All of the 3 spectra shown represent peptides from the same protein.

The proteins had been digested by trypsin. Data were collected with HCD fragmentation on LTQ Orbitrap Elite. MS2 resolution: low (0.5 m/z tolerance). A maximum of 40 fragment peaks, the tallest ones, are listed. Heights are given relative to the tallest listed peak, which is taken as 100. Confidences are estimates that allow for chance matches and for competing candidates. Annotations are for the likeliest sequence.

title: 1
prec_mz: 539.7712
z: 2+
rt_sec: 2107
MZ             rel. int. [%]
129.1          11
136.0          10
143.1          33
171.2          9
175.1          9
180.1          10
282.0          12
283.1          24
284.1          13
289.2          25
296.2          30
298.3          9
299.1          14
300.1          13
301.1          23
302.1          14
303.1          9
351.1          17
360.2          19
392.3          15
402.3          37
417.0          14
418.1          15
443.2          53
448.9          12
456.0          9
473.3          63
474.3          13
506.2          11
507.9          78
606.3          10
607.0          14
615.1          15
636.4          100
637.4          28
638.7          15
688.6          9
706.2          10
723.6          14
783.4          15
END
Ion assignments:
y1	175.1
y2	289.2
y3	402.3
y4	473.3
y5	636.4
y6	783.4
y6++	392.3
y7++	448.9
b3	296.2
b4	443.2
b5	606.3
imm Y	136.0
y4 isotope	474.3
y5 isotope	637.4
Best candidate: [-17.0265]-QALM[+15.9949]YALNR
How sure: 0.99

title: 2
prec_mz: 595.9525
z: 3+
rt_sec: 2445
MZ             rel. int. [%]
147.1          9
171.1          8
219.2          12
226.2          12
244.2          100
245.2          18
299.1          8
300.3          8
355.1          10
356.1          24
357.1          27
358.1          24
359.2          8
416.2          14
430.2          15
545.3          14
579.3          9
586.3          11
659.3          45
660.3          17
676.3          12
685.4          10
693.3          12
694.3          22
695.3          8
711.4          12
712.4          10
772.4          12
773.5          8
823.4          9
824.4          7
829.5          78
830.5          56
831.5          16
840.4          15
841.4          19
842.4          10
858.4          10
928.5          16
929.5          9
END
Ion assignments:
y1	147.1
y2	244.2
y5	545.3
y6	659.3
y7	772.4
y8	829.5
y9	928.5
b2	219.2
b7	711.4
b8	858.4
y2-H2O	226.2
b4-H2O	416.2
b7-H2O	693.3
b7-NH3	694.3
b8-H2O	840.4
b8-NH3	841.4
y4 or b8++	430.2
y6 isotope	660.3
b7-NH3 isotope	695.3
y7 isotope	773.5
b8-NH3 isotope	842.4
y9 isotope	929.5
Best candidate: FATNGYGFVGLNDADPK
How sure: 0.99

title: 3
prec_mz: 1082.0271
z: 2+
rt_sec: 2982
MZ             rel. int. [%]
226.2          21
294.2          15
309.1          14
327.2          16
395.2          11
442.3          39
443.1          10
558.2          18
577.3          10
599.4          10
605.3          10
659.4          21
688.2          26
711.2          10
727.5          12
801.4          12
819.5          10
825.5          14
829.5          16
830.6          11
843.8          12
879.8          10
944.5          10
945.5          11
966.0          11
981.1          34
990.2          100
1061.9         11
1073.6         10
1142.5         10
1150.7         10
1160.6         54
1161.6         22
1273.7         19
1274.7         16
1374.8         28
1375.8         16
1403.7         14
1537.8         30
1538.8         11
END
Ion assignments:
y2	294.2
y3	395.2
y4	558.2
y5	659.4
y7	829.5
y8	944.5
y9	1073.6
y10	1160.6
y11	1273.7
y12	1374.8
y12++	688.2
y13	1537.8
y18++	990.2
y10-H2O	1142.5
y18-H2O++	981.1
y7 isotope	830.6
y10 isotope	1161.6
y11 isotope	1274.7
y12 isotope	1375.8
y13 isotope	1538.8
Best candidate: AIPGATDYTISEDGLTYTFK
How sure: 0.99

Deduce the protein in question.
Extracellular solute-binding protein family 5 (Ccel_1768, B8I2X6, Ruminiclostridium cellulolyticum).

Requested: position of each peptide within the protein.
AIPGATDYTISEDGLTYTFK (115-134), FATNGYGFVGLNDADPK (324-340), QALMYALNR (348-356).

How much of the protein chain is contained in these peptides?
That is 46 of 579 residues, so 8%.